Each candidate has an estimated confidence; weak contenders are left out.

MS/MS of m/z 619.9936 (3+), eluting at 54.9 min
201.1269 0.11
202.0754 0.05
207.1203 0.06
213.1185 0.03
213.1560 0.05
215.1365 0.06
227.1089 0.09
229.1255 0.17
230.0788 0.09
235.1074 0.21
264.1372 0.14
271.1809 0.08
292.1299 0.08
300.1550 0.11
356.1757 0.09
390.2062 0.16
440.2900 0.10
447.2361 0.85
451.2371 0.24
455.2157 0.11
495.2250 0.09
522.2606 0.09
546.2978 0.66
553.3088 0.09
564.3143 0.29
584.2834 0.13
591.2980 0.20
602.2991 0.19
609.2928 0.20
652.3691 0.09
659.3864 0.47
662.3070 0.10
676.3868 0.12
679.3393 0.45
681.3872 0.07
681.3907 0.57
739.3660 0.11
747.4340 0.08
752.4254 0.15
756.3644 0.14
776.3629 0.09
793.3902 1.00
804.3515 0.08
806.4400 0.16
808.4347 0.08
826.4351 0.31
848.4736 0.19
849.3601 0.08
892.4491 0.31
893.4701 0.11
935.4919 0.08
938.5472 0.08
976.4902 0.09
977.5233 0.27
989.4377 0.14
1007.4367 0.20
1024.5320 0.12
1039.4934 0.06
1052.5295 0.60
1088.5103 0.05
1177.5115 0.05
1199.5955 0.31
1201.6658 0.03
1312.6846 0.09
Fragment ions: {"300.1550": "int GEL", "390.2062": "y4+", "447.2361": "y5+", "546.2978": "y6+", "553.3088": "b5+", "591.2980": "b11-H2O++", "652.3691": "b6+", "659.3864": "y7+", "806.4400": "y8+", "808.4347": "b8-H2O+", "826.4351": "b8+", "935.4919": "y9+", "1024.5320": "a10+", "1052.5295": "b10+", "1199.5955": "b11+", "1312.6846": "b12+"}
Ranked matches: {"RPGELVSSPEFIVGGASR": 0.90}
PTMs: none
Monoisotopic mass: 1856.9745 Da
Precursor mass error: -8.3 ppm
Backbone bonds with an ion: 9 of 17
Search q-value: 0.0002
Neutral mass: 1856.959 Da

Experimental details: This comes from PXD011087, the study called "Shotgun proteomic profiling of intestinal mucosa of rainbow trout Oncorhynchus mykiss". This one is from Oncorhynchus mykiss. Posterior intestinal mucosa scraped, pooled from 3 fish, lysed in urea/thiourea/CHAPS buffer, FASP digestion with trypsin/Lys-C, iRT peptides spiked; microflow C18 LC on TripleTOF 5600+, information-dependent acquisition (Top-40) for library, SWATH for quantification. Recorded for this sample: material: posterior intestinal mucosa; treatment: mock exposure (sterile tryptic soya broth); time: 3 days post exposure; extract: FASP tryptic digest. The peptides come from proteins digested with trypsin. The data come from TripleTOF 5600.